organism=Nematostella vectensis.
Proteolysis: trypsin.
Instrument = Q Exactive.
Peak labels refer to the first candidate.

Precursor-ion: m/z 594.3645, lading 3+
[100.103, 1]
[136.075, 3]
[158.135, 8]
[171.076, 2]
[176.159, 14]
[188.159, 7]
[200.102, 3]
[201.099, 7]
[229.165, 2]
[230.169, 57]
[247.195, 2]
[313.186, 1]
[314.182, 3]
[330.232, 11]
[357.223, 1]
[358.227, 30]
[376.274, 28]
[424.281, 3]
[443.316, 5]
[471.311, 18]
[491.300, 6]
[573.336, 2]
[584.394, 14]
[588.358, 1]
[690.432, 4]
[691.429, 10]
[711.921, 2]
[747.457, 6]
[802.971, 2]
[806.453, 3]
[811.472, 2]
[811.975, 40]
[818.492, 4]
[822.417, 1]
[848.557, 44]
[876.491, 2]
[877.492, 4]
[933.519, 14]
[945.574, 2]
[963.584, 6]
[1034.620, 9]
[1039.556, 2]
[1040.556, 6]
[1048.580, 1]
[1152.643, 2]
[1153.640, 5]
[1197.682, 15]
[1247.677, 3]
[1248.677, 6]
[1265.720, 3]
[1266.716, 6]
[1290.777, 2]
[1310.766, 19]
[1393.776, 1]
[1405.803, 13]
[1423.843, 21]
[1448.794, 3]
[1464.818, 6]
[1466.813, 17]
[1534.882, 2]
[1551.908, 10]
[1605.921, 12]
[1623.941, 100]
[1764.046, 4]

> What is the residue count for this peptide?
9 residues long.

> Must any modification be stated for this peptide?
Yes, this peptide has a TMT 6/10/11-plex tag on the N-terminus, a TMT 6/10/11-plex tag on K7 and a TMT 6/10/11-plex tag on K9.

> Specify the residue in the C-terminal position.
Residue: lysine (K).

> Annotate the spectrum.
230.169: cleaved tag
848.557: y3
358.227: b1
376.274: y1
1423.843: y8
1310.766: y7
471.311: b2
1197.682: y6
584.394: b3
933.519: b6
1405.803: b8
330.232: a1
1034.620: y5
747.457: b4
963.584: y4
491.300: y2
443.316: a2
818.492: b5
136.075: imm. Y
945.574: y4-H2O
1290.777: b7
588.358: p-H2O 3+

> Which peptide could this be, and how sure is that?
#1 [TMT6plex]-QILYADK[TMT6plex]DK[TMT6plex], probability 0.99

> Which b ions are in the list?
b1, b2, b3, b4, b5, b6, b7 and b8.

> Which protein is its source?
Gamma-sarcoglycan (NEMVEDRAFT_v1g246044, A7SLK0), residues 148 to 156.

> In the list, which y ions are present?
y1, y2, y3, y4, y5, y6, y7 and y8.